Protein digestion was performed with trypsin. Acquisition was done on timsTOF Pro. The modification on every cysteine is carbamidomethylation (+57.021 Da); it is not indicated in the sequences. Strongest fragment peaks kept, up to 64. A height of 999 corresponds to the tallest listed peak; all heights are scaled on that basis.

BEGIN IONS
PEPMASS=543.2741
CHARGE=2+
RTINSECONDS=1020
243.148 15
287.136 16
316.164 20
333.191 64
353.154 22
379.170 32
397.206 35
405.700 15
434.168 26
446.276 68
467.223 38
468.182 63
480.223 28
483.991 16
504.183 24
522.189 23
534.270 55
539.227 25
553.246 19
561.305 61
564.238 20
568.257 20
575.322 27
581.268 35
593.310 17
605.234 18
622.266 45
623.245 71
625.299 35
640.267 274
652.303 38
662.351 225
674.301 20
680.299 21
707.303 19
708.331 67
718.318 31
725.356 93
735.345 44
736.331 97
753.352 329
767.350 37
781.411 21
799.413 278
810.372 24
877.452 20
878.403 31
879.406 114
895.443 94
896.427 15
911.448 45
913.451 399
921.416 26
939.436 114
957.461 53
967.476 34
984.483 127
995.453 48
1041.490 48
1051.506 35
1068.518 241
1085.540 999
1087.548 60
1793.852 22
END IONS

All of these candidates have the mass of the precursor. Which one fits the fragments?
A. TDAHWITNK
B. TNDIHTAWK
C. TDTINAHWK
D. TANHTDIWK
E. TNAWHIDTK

Choice D (TANHTDIWK). Matching b and y ions: 2 for A, 5 for B, 4 for C, 11 for D and 4 for E.

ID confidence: high, 99%
Peak annotations: 333.191 (y2), 446.276 (y3), 561.305 (y4), 662.351 (y5), 799.413 (y6), 913.451 (y7), 984.483 (y8), 287.136 (b3), 640.267 (b6), 753.352 (b7), 939.436 (b8), 316.164 (y2-NH3), 781.411 (y6-H2O), 895.443 (y7-H2O), 896.427 (y7-NH3), 967.476 (y8-NH3), 622.266 (b6-H2O), 623.245 (b6-NH3), 735.345 (b7-H2O), 736.331 (b7-NH3), 921.416 (b8-H2O), 725.356 (a7), 534.270 (precursor-H2O^2+), 1085.540 (precursor), 353.154 (NHT internal), 467.223 (HTDI internal), 468.182 (NHTD internal)